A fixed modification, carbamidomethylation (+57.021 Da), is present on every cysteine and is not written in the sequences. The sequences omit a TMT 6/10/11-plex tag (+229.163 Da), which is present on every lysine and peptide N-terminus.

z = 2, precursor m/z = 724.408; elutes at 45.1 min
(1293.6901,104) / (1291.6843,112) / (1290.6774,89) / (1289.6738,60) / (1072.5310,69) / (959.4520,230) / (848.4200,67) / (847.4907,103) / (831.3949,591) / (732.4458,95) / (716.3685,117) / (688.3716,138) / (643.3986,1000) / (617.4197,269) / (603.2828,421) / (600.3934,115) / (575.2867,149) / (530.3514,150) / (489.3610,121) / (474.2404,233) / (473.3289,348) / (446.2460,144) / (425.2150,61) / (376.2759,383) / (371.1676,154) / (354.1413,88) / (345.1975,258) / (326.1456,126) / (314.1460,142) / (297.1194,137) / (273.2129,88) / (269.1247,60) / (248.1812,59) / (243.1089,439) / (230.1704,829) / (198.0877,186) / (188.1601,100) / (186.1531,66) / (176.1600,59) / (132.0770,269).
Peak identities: 376.2759 -> y1, 489.3610 -> y2, 617.4197 -> y3, 732.4458 -> y4, 345.1975 -> b1, 474.2404 -> b2, 603.2828 -> b3, 716.3685 -> b4, 831.3949 -> b5, 959.4520 -> b6, 1072.5310 -> b7, 600.3934 -> y3-NH3, 446.2460 -> a2, 575.2867 -> a3, 688.3716 -> a4, 230.1704 -> whole tag
Shortlist: {"DEEIDQLK": 0.99}
Molecular formula: C57[13C]8H108N12[15N]2O22; Matched intensity: 51%; Bonds covered: 7 of 7; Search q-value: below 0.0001; Observed mass: 1446.801 Da; Stretches of unproven order: none

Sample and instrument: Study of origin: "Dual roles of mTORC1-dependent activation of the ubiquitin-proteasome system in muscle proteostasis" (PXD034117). This sample is of Mus musculus origin. Gastrocnemius or tibialis anterior lysed in SDC, trypsin digested, TMT 10-plex labeled, high-pH fractionated into 12 fractions; nanoLC (EASY-nLC 1000, C18, 90 min gradient) on Q Exactive HF, HCD. Sample details: material: skeletal muscle. Enzyme: trypsin. What were the spectra measured on? Q Exactive HF.